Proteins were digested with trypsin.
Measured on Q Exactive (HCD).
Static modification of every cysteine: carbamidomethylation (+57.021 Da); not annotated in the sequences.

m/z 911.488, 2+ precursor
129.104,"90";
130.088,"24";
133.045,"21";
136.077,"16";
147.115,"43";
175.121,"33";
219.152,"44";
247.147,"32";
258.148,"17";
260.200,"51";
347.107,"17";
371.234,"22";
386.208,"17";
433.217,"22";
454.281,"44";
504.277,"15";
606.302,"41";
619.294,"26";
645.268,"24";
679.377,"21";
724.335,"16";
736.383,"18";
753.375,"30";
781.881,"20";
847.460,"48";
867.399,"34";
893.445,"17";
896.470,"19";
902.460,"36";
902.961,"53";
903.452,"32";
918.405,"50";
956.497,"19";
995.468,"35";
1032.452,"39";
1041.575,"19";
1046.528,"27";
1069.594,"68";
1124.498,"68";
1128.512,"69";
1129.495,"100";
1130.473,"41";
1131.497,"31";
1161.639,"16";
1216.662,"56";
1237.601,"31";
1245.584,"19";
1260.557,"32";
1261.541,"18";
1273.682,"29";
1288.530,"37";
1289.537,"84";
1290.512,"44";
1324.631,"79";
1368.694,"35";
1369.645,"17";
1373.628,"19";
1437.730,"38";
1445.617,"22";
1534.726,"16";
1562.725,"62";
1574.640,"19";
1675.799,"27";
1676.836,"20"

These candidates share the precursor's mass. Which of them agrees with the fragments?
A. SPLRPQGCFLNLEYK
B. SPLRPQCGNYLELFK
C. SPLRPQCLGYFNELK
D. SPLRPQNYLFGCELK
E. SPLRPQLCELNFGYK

SPLRPQNYLFGCELK, option D. Matches among the b and y ions: 4 for A, 4 for B, 7 for C, 12 for D and 4 for E.

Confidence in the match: fairly confident, 90%
Ions assigned: 129.104 -> y1-H2O | 130.088 -> y1-NH3 | 133.045 -> imm. C(cam) | 136.077 -> imm. Y | 147.115 -> y1 | 260.200 -> y2 | 347.107 -> internal GCE | 371.234 -> y3-H2O | 454.281 -> b4 | 606.302 -> y5 | 679.377 -> b6 | 753.375 -> y6 | 781.881 -> b13^2 | 902.460 -> precursor-H2O^2 | 902.961 -> precursor-NH3^2 | 956.497 -> b8 | 1069.594 -> b9 | 1216.662 -> b10 | 1273.682 -> b11 | 1368.694 -> y11 | 1562.725 -> b13 | 1675.799 -> b14